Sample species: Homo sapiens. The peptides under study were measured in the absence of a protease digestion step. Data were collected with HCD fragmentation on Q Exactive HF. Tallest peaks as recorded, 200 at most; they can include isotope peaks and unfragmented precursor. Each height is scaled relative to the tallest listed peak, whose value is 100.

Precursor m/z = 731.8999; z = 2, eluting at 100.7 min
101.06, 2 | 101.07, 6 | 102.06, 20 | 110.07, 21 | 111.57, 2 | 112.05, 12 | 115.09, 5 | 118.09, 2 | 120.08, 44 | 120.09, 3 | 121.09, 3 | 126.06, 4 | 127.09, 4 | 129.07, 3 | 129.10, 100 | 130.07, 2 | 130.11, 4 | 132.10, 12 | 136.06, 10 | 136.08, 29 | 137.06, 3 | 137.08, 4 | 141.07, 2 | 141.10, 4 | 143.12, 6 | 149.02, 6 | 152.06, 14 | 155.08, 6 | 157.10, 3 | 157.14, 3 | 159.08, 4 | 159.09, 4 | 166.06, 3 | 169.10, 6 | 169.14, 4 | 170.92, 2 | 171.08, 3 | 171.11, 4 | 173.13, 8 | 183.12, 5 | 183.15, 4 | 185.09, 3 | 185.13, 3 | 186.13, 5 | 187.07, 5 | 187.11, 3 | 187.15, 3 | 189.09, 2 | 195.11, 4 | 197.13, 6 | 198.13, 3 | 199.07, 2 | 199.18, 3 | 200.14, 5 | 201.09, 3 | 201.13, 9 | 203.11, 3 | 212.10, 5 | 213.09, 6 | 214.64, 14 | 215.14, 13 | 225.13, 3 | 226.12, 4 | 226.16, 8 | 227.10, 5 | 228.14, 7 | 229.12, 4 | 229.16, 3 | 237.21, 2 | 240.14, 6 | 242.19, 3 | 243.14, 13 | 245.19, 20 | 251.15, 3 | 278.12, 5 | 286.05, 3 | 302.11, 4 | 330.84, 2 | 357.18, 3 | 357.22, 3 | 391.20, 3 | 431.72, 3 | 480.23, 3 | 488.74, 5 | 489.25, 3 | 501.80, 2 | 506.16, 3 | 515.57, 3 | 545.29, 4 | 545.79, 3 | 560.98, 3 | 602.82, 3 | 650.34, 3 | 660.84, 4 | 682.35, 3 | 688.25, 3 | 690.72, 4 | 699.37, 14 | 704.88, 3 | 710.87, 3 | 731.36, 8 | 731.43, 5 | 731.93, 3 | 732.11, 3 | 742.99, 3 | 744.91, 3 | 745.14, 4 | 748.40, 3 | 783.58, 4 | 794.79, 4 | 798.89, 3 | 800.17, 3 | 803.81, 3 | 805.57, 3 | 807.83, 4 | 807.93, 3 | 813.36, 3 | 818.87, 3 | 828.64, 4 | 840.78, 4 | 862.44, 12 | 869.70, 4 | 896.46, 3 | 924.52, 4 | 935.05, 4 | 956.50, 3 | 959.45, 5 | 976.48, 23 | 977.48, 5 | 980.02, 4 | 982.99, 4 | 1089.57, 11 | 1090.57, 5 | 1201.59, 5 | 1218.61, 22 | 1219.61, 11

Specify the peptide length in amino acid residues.
Residue count: 12.

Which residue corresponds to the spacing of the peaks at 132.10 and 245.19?
Gap 113.09: leucine or isoleucine (L/I), residue mass 113.08.

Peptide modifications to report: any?
No, nothing to report.

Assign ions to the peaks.
132.10 is y1, 245.19 is y2, 357.22 is b3, 699.37 is b6, 862.44 is b7, 431.72 is b7^2, 976.48 is b8, 488.74 is b8^2, 1089.57 is b9, 545.29 is b9^2, 1218.61 is b10, 240.14 is b2-H2O, 682.35 is b6-NH3, 959.45 is b8-NH3, 480.23 is b8-NH3^2, 1201.59 is b10-NH3, 357.18 is internal NIE, 391.20 is internal NLY, 102.06 is imm E, 136.08 is imm Y, 137.08 is imm Y M+1, 489.25 is b8^2 M+1, 545.79 is b9^2 M+1, 977.48 is b8 M+1, 1090.57 is b9 M+1, 1219.61 is b10 M+1

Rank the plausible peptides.
KEVDNLYNIEIL
Conf.: 0.99
Other contenders: none

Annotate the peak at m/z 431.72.
The ion b7^2 gives the peak at m/z 431.72; it corresponds to the first 7 residues (KEVDNLY), charge 2+.

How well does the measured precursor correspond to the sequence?
The theoretical value, m/z 731.8930, yields a relative error of +9.4 ppm.

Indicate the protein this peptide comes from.
Borealin (CDCA8, Q53HL2), residues 48 to 59.

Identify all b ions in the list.
b3, b6, b7, b8, b9 and b10.